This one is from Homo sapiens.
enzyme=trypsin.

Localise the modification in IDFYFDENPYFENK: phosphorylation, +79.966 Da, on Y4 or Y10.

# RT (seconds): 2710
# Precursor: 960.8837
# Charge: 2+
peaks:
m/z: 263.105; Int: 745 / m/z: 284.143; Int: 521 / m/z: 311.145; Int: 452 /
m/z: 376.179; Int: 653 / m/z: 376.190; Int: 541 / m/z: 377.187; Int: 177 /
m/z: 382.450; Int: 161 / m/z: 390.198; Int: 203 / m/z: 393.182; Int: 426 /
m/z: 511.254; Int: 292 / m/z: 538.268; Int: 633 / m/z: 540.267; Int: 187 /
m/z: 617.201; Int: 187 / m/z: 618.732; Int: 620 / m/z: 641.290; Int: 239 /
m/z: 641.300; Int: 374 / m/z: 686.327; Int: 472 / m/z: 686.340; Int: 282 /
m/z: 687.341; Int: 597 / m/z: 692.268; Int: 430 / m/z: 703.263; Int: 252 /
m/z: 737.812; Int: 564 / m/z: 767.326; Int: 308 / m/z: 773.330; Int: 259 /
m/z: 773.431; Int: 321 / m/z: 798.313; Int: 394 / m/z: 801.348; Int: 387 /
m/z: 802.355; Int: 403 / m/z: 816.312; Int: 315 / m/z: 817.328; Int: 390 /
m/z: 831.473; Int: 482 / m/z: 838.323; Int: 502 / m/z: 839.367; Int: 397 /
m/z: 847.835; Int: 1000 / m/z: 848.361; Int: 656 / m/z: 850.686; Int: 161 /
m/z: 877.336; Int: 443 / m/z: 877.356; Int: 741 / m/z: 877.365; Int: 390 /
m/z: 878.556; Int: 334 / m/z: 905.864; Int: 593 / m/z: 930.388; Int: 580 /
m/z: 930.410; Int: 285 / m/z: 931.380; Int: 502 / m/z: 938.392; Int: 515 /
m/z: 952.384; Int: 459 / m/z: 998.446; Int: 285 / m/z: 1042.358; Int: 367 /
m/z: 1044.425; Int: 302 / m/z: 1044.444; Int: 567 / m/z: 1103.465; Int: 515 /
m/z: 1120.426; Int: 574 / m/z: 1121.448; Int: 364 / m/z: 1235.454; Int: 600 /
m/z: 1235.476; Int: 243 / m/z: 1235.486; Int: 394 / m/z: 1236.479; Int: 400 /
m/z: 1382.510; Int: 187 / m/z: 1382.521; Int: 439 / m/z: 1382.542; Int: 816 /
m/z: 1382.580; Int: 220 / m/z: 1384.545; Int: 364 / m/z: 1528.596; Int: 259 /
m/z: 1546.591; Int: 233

Ion(s) y(6) at 877.356, b(7) at 930.388 and y(9) at 1235.454: match for Y10, no match for Y4. Localized to Y10: IDFYFDENPY[Phospho]FENK.

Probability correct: 90%
Peak annotations:
390.198	y(3)
877.356	y(6)
1120.426	y(8)
1235.454	y(9)
1382.521	y(10)
376.190	b(3)
686.327	b(5)
801.348	b(6)
930.388	b(7)
1044.425	b(8)
1528.596	y(11)-NH3
838.323	y(12)-NH3++
952.384	prec-NH3++
617.201	int. PY[Phospho]FE